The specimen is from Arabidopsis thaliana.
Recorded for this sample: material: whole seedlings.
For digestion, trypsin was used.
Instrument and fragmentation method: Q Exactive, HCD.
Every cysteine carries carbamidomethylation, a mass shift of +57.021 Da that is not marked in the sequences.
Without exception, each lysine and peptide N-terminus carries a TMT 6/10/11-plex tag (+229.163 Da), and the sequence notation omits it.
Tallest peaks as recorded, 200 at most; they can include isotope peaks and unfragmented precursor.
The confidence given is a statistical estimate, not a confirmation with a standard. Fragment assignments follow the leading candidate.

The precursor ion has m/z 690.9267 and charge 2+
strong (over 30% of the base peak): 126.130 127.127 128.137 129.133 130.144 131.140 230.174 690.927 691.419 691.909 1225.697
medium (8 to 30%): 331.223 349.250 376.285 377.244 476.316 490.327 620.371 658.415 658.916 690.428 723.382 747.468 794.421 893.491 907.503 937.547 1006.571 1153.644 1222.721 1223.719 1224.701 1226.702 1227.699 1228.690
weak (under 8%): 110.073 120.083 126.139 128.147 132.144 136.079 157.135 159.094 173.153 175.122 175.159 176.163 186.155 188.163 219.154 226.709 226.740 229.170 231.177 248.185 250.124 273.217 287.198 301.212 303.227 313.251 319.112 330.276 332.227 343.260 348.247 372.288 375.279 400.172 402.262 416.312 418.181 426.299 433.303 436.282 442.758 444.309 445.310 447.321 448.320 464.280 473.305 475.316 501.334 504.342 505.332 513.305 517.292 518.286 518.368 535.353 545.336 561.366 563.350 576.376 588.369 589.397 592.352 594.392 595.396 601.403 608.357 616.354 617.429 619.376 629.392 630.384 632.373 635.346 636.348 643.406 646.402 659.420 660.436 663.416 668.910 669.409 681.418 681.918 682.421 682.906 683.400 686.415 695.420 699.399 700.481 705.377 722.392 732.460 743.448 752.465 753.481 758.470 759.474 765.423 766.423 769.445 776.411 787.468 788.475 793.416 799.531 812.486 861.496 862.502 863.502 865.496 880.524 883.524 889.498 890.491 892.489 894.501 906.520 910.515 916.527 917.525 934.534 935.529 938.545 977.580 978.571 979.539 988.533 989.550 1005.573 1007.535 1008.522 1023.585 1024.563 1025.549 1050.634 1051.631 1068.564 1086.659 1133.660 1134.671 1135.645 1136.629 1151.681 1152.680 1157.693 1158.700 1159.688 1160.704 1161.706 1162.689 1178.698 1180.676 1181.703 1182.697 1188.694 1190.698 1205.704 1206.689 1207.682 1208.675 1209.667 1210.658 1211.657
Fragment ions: 376.29 [y1]; 447.32 [y2]; 594.39 [y3]; 752.47 [y5]; 880.52 [y6]; 937.55 [y7]; 1050.63 [y8]; 331.22 [b1]; 444.31 [b2]; 501.33 [b3]; 629.39 [b4]; 686.42 [b5]; 787.47 [b6]; 934.53 [b7]; 1005.57 [b8]; 576.38 [y3-H2O]; 863.50 [y6-NH3]; 426.30 [b2-H2O]; 916.53 [b7-H2O]; 303.23 [a1]; 416.31 [a2]; 601.40 [a4]; 658.42 [a5]; 759.47 [a6]; 977.58 [a8]; 681.92 [prec-H2O++]; 690.93 [prec++]; 120.08 [immonium F]; 230.17 [whole tag]; 126.13 [tag reporter]; 127.13 [tag reporter]; 128.14 [tag reporter]; 129.13 [tag reporter]; 130.14 [tag reporter]; 131.14 [tag reporter]; 132.14 [tag reporter 13C]; 231.18 [whole tag 13C]; 332.23 [b1 13C]; 445.31 [b2 13C]; 595.40 [y3 13C]; 659.42 [a5 13C]; 682.42 [prec-H2O++ 13C]; 691.42 [prec++ 13C]; 691.91 [prec++ 13C2]; 753.48 [y5 13C]; 788.48 [b6 13C]; 917.53 [b7-H2O 13C]; 935.53 [b7 13C]; 938.55 [y7 13C]; 978.57 [a8 13C]; 1051.63 [y8 13C]
Sequence: TLGQGTFAK
Estimated confidence: very high
Runners-up: none close
PTMs: only the fixed ones | Elemental formula: C57[13C]8H107N13[15N]2O17 | Calculated mass: 1379.8178 Da | Error: +15.2 ppm | Measured neutral mass: 1379.839 Da
Apparently also in the isolation window: FVCSAVNK, charge 2, m/z 691.91; its peaks: 476.32 [b2]; 490.33 [y2]; 589.40 [y3]; 636.35 [b3]; 660.44 [y4]; 723.38 [b4]; 747.47 [y5]; 794.42 [b5]; 893.49 [b6]; 907.50 [y6]; 1006.57 [y7]; 1007.54 [b7]